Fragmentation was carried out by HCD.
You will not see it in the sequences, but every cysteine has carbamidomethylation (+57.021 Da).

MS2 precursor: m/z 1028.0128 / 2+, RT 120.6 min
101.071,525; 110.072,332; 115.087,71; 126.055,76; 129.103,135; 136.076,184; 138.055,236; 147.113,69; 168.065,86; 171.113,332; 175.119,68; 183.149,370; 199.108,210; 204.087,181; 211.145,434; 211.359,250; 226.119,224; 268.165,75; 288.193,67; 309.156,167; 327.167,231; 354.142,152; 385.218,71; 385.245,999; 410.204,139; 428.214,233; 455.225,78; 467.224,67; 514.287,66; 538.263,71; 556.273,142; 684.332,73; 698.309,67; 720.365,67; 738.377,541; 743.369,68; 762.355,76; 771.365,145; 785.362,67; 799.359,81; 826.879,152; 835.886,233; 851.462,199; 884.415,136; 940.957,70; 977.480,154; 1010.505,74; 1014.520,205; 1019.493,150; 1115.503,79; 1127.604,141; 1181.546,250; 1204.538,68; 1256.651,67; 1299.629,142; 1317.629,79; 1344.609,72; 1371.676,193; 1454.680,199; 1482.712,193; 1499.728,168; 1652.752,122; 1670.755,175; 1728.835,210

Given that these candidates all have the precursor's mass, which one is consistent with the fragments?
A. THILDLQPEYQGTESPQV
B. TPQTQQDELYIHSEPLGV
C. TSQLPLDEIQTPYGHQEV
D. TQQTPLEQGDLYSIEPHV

It's B: TPQTQQDELYIHSEPLGV. Matched b and y ions: 1 for A, 26 for B, 1 for C and 3 for D.

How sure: 90%
Interpreted peaks:
| m/z | ion |
|---|---|
| 101.071 | imm Q |
| 110.072 | imm H |
| 136.076 | imm Y |
| 171.113 | a2 |
| 183.149 | internal PL-28 |
| 199.108 | b2 |
| 211.145 | internal PL |
| 226.119 | internal PQ |
| 268.165 | internal PLG |
| 288.193 | y3 |
| 309.156 | b3-18 |
| 327.167 | b3 |
| 354.142 | internal HSE |
| 385.245 | y4 |
| 410.204 | b4-18 |
| 428.214 | b4 |
| 455.225 | internal PQTQ |
| 467.224 | internal IHSE |
| 514.287 | y5 |
| 538.263 | b5-18 |
| 556.273 | b5 |
| 684.332 | b6 |
| 698.309 | internal PQTQQD |
| 720.365 | y7-18 |
| 738.377 | y7 |
| 762.355 | b13-18^2 |
| 771.365 | b13^2 |
| 799.359 | b7 |
| 826.879 | b14-18^2 |
| 835.886 | b14^2 |
| 851.462 | y8 |
| 884.415 | b15^2 |
| 940.957 | b16^2 |
| 977.480 | y17^2 |
| 1014.520 | y9 |
| 1019.493 | precursor-17^2 |
| 1127.604 | y10 |
| 1204.538 | b10 |
| 1256.651 | y11 |
| 1299.629 | b11-18 |
| 1317.629 | b11 |
| 1371.676 | y12 |
| 1454.680 | b12 |
| 1482.712 | y13-17 |
| 1499.728 | y13 |
| 1652.752 | b14-18 |
| 1670.755 | b14 |
| 1728.835 | y15 |